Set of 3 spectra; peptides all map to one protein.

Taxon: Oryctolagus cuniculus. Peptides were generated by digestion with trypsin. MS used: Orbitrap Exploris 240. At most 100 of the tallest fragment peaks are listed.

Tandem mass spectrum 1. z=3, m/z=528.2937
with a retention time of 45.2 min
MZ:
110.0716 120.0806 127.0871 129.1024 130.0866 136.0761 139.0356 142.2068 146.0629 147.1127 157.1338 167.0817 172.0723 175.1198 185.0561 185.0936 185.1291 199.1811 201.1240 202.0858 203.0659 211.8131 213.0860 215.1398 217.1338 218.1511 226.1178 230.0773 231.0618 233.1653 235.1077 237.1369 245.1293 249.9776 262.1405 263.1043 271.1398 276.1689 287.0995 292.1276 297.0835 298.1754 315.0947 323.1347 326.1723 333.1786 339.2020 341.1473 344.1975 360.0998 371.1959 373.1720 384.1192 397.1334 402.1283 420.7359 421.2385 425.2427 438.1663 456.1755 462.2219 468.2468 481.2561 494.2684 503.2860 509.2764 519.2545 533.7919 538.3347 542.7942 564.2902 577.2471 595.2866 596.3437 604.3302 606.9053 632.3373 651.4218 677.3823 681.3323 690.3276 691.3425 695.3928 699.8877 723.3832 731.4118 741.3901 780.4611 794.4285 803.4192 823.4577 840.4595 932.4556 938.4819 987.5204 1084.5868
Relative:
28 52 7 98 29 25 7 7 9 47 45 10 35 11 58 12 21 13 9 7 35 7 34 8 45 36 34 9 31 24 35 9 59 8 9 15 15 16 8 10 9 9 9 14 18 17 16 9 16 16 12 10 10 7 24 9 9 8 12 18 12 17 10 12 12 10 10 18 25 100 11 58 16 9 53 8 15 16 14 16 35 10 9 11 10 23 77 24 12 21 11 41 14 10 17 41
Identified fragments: 147.1127: y1; 218.1511: y2; 333.1786: y3; 462.2219: y4; 577.2471: y5; 690.3276: y6; 803.4192: y7; 932.4556: y8; 699.8877: y12++; 185.1291: b2; 538.3347: b5; 651.4218: b6; 780.4611: b7; 129.1024: y1-H2O; 130.0866: y1-NH3; 201.1240: y2-NH3; 157.1338: a2; 339.2020: internal PQL; 371.1959: internal QLE; 468.2468: internal PQLE
ID: ALKPQLELIDEDAK, probability 0.99
Probably co-isolated: DDNGVPFVHTIQDK, 3+, precursor 528.93. Ions: 231.0618: b2; 262.1405: y2; 402.1283: b4; 503.2860: y4; 604.3302: y5; 741.3901: y6; 840.4595: y7; 1084.5868: y9

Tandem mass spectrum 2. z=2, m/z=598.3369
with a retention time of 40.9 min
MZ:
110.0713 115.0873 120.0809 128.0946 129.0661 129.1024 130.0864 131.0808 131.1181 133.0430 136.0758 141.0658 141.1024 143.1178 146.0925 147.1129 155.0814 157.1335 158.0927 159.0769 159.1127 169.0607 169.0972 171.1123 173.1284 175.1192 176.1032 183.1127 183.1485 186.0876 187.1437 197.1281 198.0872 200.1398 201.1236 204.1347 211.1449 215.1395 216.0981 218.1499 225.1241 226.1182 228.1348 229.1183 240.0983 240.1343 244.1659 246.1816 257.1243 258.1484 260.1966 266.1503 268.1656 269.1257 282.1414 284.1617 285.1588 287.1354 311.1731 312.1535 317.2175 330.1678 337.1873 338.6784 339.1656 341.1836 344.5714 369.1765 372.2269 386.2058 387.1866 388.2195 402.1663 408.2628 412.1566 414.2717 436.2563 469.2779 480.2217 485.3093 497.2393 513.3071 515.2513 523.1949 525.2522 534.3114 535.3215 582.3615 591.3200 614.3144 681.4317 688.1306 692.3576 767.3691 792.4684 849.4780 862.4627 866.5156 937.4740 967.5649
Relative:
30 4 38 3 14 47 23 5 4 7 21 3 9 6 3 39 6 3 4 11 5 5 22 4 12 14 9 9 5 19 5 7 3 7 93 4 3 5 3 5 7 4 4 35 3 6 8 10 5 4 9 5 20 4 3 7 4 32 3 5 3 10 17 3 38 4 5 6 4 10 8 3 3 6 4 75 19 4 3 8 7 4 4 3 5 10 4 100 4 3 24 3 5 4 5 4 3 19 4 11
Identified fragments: 147.1129: y1; 246.1816: y2; 317.2175: y3; 414.2717: y4; 485.3093: y5; 582.3615: y6; 681.4317: y7; 866.5156: y9; 967.5649: y10; 229.1183: b2; 330.1678: b3; 387.1866: b4; 515.2513: b5; 614.3144: b6; 129.1024: y1-H2O; 130.0864: y1-NH3; 792.4684: y8-NH3; 849.4780: y9-NH3; 312.1535: b3-H2O; 369.1765: b4-H2O; 497.2393: b5-H2O; 201.1236: a2; 131.0808: internal TG-CO; 141.0658: internal TG-H2O; 141.1024: internal PA-CO; 143.1178: internal AV-CO; 158.0927: internal GQ-CO; 159.0769: internal TG; 169.0972: internal PA; 171.1123: internal AV; 186.0876: internal GQ; 187.1437: internal LT-CO; 197.1281: internal VP; 200.1398: internal QV-CO; 215.1395: internal LT; 228.1348: internal QV; 240.1343: internal APA; 266.1503: internal PAP; 268.1656: internal VPA; 269.1257: internal TGQ-H2O; 285.1588: internal GQV; 287.1354: internal TGQ; 337.1873: internal PAPA; 386.2058: internal TGQV; 436.2563: internal PAPAV
ID: DLTGQVPAPAVK, probability 0.99

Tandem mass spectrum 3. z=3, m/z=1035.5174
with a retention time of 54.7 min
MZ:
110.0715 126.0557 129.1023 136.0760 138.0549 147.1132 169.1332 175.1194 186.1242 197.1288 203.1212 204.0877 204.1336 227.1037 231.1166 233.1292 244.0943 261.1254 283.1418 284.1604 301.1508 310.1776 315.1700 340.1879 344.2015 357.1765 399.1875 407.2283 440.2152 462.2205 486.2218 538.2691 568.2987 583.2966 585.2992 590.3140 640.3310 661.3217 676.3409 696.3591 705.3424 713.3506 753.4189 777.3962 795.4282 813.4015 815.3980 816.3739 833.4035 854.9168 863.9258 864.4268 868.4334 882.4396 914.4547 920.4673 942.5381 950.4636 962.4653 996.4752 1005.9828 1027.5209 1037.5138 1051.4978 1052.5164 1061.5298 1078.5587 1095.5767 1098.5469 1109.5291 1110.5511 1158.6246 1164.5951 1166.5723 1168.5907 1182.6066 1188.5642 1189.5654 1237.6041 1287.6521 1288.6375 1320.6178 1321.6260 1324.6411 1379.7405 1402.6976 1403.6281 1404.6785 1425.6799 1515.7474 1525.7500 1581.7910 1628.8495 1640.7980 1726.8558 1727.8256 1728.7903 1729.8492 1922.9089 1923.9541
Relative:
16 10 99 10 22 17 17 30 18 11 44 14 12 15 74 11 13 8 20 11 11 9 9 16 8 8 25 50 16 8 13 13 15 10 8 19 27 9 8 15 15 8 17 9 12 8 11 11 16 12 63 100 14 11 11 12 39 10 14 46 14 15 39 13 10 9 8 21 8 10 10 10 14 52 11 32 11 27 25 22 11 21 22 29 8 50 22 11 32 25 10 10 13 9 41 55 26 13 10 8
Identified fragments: 147.1132: y1; 204.1336: y2; 462.2205: y4; 590.3140: y5; 705.3424: y6; 833.4035: y7; 996.4752: y8; 1109.5291: y9; 1166.5723: y10; 1237.6041: y11; 1324.6411: y12; 1425.6799: y13; 713.3506: y13++; 863.9258: y16++; 1922.9089: y18; 1402.6976: y26++; 301.1508: b3; 640.3310: b6; 753.4189: b7; 868.4334: b8; 1095.5767: b10; 1182.6066: b11; 129.1023: y1-H2O; 186.1242: y2-H2O; 315.1700: y3-H2O; 815.3980: y7-H2O; 816.3739: y7-NH3; 854.9168: y16-H2O++; 1110.5511: y21-NH3++; 283.1418: b3-H2O; 1078.5587: b10-NH3; 1164.5951: b11-H2O; 583.2966: b11-NH3++; 882.4396: b17-NH3++; 284.1604: internal VSP; 340.1879: internal PEL; 357.1765: internal LDQ; 399.1875: internal PVSD; 568.2987: internal PELLD; 696.3591: internal PELLDQ; 136.0760: Imm-Y; 864.4268: y16++ isotope
ID: DGKPELLDQVSPVSDVTSAGLYQDKEEGK, probability 0.99
Probably co-isolated: MVIPGGIDVHTHFQMPYK, 2+, precursor 1035.52. Ions: 231.1166: b2; 310.1776: y2; 344.2015: b3; 407.2283: y3; 538.2691: y4; 813.4015: y6; 950.4636: y7; 1051.4978: y8; 1188.5642: y9; 1515.7474: y12

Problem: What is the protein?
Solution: Microtubule associated protein 1B (MAP1B, A0A5F9DI35).